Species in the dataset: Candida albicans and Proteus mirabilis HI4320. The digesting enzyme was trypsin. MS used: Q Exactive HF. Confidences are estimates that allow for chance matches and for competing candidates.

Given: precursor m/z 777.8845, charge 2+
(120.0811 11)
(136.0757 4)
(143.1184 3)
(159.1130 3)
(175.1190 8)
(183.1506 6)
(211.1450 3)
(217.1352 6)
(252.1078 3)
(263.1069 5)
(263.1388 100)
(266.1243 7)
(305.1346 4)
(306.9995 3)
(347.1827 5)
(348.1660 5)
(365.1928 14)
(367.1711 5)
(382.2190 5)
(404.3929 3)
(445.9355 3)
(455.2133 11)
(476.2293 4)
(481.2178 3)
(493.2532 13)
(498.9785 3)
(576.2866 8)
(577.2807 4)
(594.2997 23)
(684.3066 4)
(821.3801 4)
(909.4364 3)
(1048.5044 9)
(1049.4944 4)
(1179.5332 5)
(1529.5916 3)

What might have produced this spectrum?
LNHQTPIEDMIPF
Assignment confidence: 99%

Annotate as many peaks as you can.
263.1388 is y2 | 365.1928 is b3 | 493.2532 is b4 | 594.2997 is b5 | 1048.5044 is b9 | 347.1827 is b3-18 | 348.1660 is b3-17 | 476.2293 is b4-17 | 576.2866 is b5-18 | 183.1506 is internal PI-28 | 211.1450 is internal PI | 252.1078 is internal NH | 266.1243 is internal HQ | 367.1711 is internal HQT | 455.2133 is internal PIED | 481.2178 is internal NHQT | 120.0811 is imm(F)

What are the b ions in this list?
b3, b4, b5 and b9.

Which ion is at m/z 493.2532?
m/z 493.2532 is labelled b4, which refers to the first 4 residues (LNHQ), charge 1+.

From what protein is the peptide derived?
Conjugal transfer protein (pilX4, B1VJ47, Proteus mirabilis), residues 107 to 119.